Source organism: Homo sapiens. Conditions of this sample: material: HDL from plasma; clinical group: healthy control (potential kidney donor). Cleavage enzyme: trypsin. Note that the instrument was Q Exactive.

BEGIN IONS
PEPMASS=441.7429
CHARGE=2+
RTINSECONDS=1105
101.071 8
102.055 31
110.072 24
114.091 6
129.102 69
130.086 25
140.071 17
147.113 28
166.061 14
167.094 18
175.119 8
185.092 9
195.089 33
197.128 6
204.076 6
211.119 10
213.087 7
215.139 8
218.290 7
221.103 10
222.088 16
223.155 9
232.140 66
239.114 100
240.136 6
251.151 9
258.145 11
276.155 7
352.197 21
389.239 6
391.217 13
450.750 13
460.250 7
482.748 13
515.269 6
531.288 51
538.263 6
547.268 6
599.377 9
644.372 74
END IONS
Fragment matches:
mz,ion
175.119,y1 +R
232.140,y2 +G
460.250,y4 +LD
531.288,y5 +A
644.372,y6 +I
391.217,y7++ +H
239.114,b2 +TH
352.197,b3 +I
221.103,b2-H2O
211.119,a2
223.155,internal-HI-CO
251.151,internal-HI
110.072,H immonium
Peptide matches:
* THIALDGR - 99%
Modified residues: none; Calculated monoisotopic mass: 881.4719 Da; Share of listed intensity explained: 51%; Bonds covered: 6 of 7; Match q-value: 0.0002; Organism: Homo sapiens; Precursor neutral mass: 881.471 Da